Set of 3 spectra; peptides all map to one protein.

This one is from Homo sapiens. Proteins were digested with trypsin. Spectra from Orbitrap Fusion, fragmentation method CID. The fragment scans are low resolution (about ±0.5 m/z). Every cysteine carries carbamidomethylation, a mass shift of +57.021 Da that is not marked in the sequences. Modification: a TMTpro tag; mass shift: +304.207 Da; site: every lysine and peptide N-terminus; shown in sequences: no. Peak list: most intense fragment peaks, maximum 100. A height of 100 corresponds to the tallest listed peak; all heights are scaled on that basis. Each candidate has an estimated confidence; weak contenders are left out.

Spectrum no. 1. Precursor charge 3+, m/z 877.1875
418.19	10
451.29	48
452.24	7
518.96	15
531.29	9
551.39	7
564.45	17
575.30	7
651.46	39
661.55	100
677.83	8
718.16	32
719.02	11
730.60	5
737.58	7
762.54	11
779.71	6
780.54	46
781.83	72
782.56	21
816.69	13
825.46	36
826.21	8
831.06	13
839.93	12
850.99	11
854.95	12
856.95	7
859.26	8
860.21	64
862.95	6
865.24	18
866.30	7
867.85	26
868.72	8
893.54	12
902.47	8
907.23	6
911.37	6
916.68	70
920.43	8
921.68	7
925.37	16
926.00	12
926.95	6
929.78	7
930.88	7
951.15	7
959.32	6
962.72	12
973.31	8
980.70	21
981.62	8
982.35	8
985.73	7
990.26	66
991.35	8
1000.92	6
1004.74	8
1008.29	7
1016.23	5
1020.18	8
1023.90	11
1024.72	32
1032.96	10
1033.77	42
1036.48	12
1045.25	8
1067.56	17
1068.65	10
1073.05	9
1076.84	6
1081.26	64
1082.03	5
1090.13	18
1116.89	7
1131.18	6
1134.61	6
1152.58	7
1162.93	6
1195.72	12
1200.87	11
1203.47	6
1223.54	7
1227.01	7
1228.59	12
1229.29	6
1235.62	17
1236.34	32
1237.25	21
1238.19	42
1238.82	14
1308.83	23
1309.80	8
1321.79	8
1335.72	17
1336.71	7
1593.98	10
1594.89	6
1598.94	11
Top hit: KGIELGDIQSSIESIK
Certainty: 99%
Explained peaks:
451.29	y(1)
452.24	y(1) iso1
518.96	b(4)^2
564.45	y(2)
651.46	y(3)
661.55	b(7)^2
718.16	b(8)^2
737.58	b(1)
762.54	y(4)-18
780.54	y(4)
781.83	b(9)^2
816.69	b(10)-18^2
825.46	b(10)^2
860.21	b(11)-18^2
893.54	y(5)
916.68	b(12)-18^2
926.00	b(12)^2
962.72	y(6)-18
980.70	y(6)
981.62	y(6) iso1
990.26	b(13)^2
1024.72	b(14)-18^2
1033.77	b(14)^2
1067.56	y(7)
1068.65	y(7) iso1
1081.26	b(15)-18^2
1090.13	b(15)^2
1195.72	y(8)
1308.83	y(9)
1309.80	y(9) iso1
1321.79	b(7)
1593.98	y(12)
1594.89	y(12) iso1

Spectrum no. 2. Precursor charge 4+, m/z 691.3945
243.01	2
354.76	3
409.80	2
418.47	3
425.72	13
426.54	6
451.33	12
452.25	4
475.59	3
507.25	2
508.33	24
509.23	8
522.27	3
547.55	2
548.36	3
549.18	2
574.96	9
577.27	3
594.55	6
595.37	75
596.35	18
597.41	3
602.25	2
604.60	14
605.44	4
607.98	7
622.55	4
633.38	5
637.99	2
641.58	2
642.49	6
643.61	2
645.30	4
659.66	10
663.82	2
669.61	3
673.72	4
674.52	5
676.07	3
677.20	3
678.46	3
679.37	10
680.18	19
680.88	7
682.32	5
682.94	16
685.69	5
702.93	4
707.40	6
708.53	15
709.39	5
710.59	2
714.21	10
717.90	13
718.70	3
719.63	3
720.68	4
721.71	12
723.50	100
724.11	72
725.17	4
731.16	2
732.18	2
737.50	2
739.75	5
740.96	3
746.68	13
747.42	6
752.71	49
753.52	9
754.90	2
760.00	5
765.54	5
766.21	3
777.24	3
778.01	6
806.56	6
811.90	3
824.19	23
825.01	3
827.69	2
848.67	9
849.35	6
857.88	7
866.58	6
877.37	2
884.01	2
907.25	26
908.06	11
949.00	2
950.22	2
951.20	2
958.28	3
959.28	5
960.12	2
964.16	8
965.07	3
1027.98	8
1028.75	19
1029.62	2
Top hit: LKPFLGSSDCVNQISGK
Certainty: 99%
Explained peaks:
425.72	b(2)^2
451.33	y(1)
452.25	y(1) iso1
508.33	y(2)
509.23	y(2) iso1
595.37	y(3)
596.35	y(3) iso1
604.60	b(5)^2
708.53	y(4)
709.39	y(4) iso1
848.67	b(10)-18^2
907.25	b(11)^2
1027.98	b(13)^2

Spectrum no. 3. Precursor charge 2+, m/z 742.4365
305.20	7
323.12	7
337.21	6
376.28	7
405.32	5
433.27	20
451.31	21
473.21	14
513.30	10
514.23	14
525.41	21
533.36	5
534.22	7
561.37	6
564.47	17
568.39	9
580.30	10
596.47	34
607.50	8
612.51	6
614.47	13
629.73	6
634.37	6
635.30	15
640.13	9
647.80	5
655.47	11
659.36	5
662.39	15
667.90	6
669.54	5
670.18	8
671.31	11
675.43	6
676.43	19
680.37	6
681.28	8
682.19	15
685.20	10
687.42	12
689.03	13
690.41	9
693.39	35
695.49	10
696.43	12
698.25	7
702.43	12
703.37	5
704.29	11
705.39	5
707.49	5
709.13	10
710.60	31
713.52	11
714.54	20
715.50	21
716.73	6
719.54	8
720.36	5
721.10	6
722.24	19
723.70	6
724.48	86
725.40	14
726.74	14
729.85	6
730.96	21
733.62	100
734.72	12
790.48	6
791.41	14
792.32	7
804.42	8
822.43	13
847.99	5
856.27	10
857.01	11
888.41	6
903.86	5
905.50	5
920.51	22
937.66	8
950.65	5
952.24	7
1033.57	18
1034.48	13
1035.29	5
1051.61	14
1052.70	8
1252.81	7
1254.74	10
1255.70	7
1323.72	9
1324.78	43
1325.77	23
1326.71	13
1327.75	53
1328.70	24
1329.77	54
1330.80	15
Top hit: QTQEEIK
Certainty: 99%
Explained peaks:
405.32	a(1)
433.27	b(1)
451.31	y(1)
534.22	b(2)
564.47	y(2)
634.37	a(3)
662.39	b(3)
675.43	y(3)-18
676.43	y(3)-17
693.39	y(3)
733.62	precursor-18^2
791.41	b(4)
792.32	b(4) iso1
822.43	y(4)
920.51	b(5)
950.65	y(5)
1033.57	b(6)
1034.48	b(6) iso1
1051.61	y(6)
1052.70	y(6) iso1

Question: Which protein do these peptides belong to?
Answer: Oxysterol-binding protein-related protein 8 (OSBPL8, Q9BZF1).

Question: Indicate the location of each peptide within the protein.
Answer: LKPFLGSSDCVNQISGK (608-624), KGIELGDIQSSIESIK (823-838), QTQEEIK (839-845).

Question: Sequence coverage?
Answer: Covered: 40 of 889 residues = 4%.